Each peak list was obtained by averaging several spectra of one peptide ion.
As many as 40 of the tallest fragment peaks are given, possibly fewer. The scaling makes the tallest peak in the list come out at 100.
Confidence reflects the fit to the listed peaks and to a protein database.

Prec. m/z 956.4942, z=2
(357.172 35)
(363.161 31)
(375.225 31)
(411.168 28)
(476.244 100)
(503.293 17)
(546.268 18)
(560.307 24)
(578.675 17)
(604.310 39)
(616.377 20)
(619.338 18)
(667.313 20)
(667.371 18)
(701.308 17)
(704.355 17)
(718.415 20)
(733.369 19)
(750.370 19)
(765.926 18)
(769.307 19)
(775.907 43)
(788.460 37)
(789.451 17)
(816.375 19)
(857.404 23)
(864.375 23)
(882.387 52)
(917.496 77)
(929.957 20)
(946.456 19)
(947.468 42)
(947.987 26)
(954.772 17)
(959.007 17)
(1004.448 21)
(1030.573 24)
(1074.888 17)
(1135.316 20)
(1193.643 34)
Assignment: SQFLQDYIEATLQSIR
Confidence: very strong, 99%
Also possible: none in contention
PTMs: none | Elemental formula: C85H134N22O28 | Backbone bonds with an ion: 10 of 15 | Order not fixed by the main ion series: S1-F3, A10-T11, S14-R16
Ions assigned:
(357.172 35) "internal-LQD"
(363.161 31) "b3"
(375.225 31) "y3"
(411.168 28) "?"
(476.244 100) "b4"
(503.293 17) "y4"
(546.268 18) "?"
(560.307 24) "?"
(578.675 17) "?"
(604.310 39) "b5"
(616.377 20) "y5"
(619.338 18) "?"
(667.313 20) "?"
(667.371 18) "?"
(701.308 17) "b6-H2O"
(704.355 17) "?"
(718.415 20) "?"
(733.369 19) "?"
(750.370 19) "?"
(765.926 18) "?"
(769.307 19) "?"
(775.907 43) "?"
(788.460 37) "y7"
(789.451 17) "y7 iso1"
(816.375 19) "?"
(857.404 23) "?"
(864.375 23) "b7-H2O"
(882.387 52) "b7"
(917.496 77) "y8"
(929.957 20) "?"
(946.456 19) "?"
(947.468 42) "parent-H2O++"
(947.987 26) "parent-NH3++"
(954.772 17) "?"
(959.007 17) "?"
(1004.448 21) "?"
(1030.573 24) "y9"
(1074.888 17) "?"
(1135.316 20) "?"
(1193.643 34) "y10"

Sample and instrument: The sample was prepared from Zea mays. Frag. method: CID.